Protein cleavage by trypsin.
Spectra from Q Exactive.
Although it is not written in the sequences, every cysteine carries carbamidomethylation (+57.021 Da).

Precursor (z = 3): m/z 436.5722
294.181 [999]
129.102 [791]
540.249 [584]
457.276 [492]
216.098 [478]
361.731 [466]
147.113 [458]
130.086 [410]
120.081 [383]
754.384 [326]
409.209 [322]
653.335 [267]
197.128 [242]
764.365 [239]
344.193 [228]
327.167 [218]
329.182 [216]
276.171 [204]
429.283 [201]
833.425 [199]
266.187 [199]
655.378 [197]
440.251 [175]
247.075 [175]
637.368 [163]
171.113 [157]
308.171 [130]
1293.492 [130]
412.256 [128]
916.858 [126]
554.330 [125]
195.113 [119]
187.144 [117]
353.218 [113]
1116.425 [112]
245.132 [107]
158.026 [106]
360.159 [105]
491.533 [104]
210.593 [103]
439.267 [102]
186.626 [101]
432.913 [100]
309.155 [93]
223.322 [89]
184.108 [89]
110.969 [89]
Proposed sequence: KSQLPTIMDFK
Estimated confidence: very high, 99%
Modifications: none
Molecular formula: C59H98N14O17S
Calculated mass: 1306.6955 Da
Cleavages seen: 8 of 10
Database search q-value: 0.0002
Measured neutral mass: 1306.695 Da
Order taken from the database: K1-Q3
Assigned peaks:
- y1, 147.113
- y2, 294.181
- y3, 409.209
- y4, 540.249
- y5, 653.335
- y5^2, 327.167
- y6, 754.384
- b3, 344.193
- b4, 457.276
- b5, 554.330
- b6, 655.378
- y1-18, 129.102
- y1-17, 130.086
- y2-18, 276.171
- y7-18, 833.425
- b4-18, 439.267
- b4-17, 440.251
- b6-18, 637.368
- a4, 429.283
- SQ internal, 216.098
- IM internal, 245.132
- MD internal, 247.075
- SQL internal, 329.182
- IMD internal, 360.159
- imm(F), 120.081